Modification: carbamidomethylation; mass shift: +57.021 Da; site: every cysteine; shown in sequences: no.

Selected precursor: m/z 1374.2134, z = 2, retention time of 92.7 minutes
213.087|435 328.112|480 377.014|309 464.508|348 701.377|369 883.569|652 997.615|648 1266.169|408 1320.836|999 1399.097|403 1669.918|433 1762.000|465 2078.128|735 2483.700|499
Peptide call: TEDPDLPAFYYDPLINPIVLSNLK [uncertain]
Precursor neutral mass: 2746.412 Da
Assignments:
mz,ion
213.087,b2-H2O
328.112,b3-H2O
883.569,y8
997.615,y9
1320.836,y12
1762.000,y15

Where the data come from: The digesting enzyme was trypsin. Precursors were fragmented using HCD.